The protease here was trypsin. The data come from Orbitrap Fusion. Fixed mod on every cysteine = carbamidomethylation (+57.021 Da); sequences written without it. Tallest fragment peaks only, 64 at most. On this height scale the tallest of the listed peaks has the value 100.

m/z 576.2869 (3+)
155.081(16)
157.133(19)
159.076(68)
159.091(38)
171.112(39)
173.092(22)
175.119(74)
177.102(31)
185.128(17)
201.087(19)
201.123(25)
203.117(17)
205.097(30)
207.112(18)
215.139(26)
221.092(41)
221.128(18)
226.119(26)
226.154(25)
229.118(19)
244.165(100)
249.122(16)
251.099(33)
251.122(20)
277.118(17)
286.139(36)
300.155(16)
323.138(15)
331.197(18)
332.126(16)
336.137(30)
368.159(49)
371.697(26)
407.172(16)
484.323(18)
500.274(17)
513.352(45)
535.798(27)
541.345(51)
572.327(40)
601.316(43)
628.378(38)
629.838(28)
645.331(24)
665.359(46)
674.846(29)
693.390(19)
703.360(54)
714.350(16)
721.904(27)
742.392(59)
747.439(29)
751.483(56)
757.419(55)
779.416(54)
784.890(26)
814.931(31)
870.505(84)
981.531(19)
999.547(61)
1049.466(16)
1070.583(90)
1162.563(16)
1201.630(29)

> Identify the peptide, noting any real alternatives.
SAYGFMAELEDRLPK
Certainty: secure, 99%
Also possible: n/a

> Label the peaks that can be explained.
244.165 is y2, 513.352 is y4, 628.378 is y5, 757.419 is y6, 870.505 is y7, 999.547 is y8, 500.274 is y8^2+, 1070.583 is y9, 535.798 is y9^2+, 1201.630 is y10, 601.316 is y10^2+, 674.846 is y11^2+, 703.360 is y12^2+, 784.890 is y13^2+, 159.076 is b2, 226.154 is y2-18, 981.531 is y8-18, 332.126 is MAE internal, 336.137 is GFM internal, 368.159 is YGF internal, 407.172 is GFMA internal

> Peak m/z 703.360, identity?
m/z 703.360, ion y12^2+, the last 12 residues (GFMAELEDRLPK), charge 2+.

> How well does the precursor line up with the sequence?
Using the theoretical m/z of 576.2871, one obtains an error of -0.4 ppm.

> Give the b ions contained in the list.
b2.

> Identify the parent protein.
2,3-bisphosphoglycerate-independent phosphoglycerate mutase (gpmI, Q5LLW1, Ruegeria pomeroyi), residues 159 to 173.